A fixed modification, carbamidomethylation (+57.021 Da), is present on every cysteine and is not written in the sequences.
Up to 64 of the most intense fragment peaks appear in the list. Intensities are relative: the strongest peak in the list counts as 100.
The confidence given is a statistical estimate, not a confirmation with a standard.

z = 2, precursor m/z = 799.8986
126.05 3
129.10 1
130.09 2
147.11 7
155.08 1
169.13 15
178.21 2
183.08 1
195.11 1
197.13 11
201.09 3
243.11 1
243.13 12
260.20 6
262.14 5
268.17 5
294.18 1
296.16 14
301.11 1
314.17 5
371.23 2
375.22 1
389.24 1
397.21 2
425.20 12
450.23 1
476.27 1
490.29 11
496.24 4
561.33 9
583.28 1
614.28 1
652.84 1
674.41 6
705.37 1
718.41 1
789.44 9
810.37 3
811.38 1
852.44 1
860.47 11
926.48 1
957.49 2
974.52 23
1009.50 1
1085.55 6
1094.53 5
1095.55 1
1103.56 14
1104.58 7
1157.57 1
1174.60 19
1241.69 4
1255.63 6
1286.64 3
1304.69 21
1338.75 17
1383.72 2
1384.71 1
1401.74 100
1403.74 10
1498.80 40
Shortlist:
1. (pyro)-QALEAENADLATELK - firm, 99%
Modified residues: cyclisation to pyroglutamate on the N-terminus | Elemental formula: C68H111N17O27 | Monoisotopic mass: 1597.7835 Da | Precursor mass error: -0.6 ppm | Matched intensity: 38% | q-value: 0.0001 | Source protein: Myosin heavy chain, non-muscle isoform X1 (LOC113492215, A0A7E5VAS2) | Organism: Trichoplusia ni | Observed mass: 1597.783 Da | Order taken from the database: Q1-A2
Peak identities:
126.05 3 unknown
129.10 1 y1-H2O
130.09 2 y1-NH3
147.11 7 y1
155.08 1 a2
169.13 15 unknown
178.21 2 unknown
183.08 1 b2
195.11 1 unknown
197.13 11 unknown
201.09 3 unknown
243.11 1 unknown
243.13 12 unknown
260.20 6 y2
262.14 5 unknown
268.17 5 a3
294.18 1 unknown
296.16 14 b3
301.11 1 internal NAD
314.17 5 internal ALE
371.23 2 y3-H2O
375.22 1 unknown
389.24 1 y3
397.21 2 unknown
425.20 12 b4
450.23 1 unknown
476.27 1 unknown
490.29 11 y4
496.24 4 b5
561.33 9 y5
583.28 1 unknown
614.28 1 unknown
652.84 1 unknown
674.41 6 y6
705.37 1 unknown
718.41 1 unknown
789.44 9 y7
810.37 3 b8
811.38 1 unknown
852.44 1 unknown
860.47 11 y8
926.48 1 unknown
957.49 2 y9-NH3
974.52 23 y9
1009.50 1 unknown
1085.55 6 y10-H2O
1094.53 5 unknown
1095.55 1 unknown
1103.56 14 y10
1104.58 7 unknown
1157.57 1 y11-NH3
1174.60 19 y11
1241.69 4 unknown
1255.63 6 unknown
1286.64 3 unknown
1304.69 21 unknown
1338.75 17 unknown
1383.72 2 unknown
1384.71 1 unknown
1401.74 100 unknown
1403.74 10 unknown
1498.80 40 unknown

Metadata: The study's record names Spodoptera frugiperda and Trichoplusia ni. The sample: strain: High Five; material: cells; extract: tryptic peptides, high pH reversed-phase prefractionated; method: MaxQuant Andromeda peak list, HCD FTMS. Protein cleavage by trypsin. Note that fragments of known charge are reported as if singly charged.